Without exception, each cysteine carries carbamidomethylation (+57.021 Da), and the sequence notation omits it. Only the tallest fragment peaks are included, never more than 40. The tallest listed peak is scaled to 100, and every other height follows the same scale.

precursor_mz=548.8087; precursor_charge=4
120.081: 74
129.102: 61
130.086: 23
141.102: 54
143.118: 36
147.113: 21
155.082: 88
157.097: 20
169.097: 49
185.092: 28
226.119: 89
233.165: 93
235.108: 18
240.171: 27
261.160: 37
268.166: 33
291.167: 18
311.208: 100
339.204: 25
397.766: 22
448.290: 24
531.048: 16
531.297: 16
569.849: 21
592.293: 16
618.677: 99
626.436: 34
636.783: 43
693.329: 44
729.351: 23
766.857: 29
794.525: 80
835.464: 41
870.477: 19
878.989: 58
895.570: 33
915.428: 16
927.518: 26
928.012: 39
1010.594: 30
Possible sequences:
* APGIPSGMETLKDTPAPRLLK [firm, 99%]
Matched intensity: 79%
Bonds covered: 13 of 20
From protein: Sulfotransferase 1A1 (SULT1A1, P50225)
Protein positions: 86-106
Precursor neutral mass: 2191.206 Da
Residues the ladder does not order: G7-L11, P17-L20
Fragment matches: y1 at 147.113 | y5 at 626.436 | y6^3+ at 233.165 | y7 at 794.525 | y7^2+ at 397.766 | y8 at 895.570 | y8^2+ at 448.290 | y9 at 1010.594 | y10^2+ at 569.849 | y15^2+ at 835.464 | y16^2+ at 878.989 | y17^2+ at 927.518 | y17^3+ at 618.677 | y20^4+ at 531.048 | b2 at 169.097 | b3 at 226.119 | b4 at 339.204 | y1-H2O at 129.102 | y1-NH3 at 130.086 | y16-NH3^2+ at 870.477 | b8-H2O at 693.329 | a2 at 141.102 | a4 at 311.208 | internal PG at 155.082 | internal PS-CO at 157.097 | internal PS at 185.092 | internal PGI at 268.166 | y20^4+ M+1 at 531.297 | y17^2+ M+1 at 928.012

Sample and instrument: Derived from Homo sapiens. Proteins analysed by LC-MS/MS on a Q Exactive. Sample details: method: Q Exactive, LC-MS/MS. Digestion protease: trypsin. The spectra were recorded with HCD fragmentation.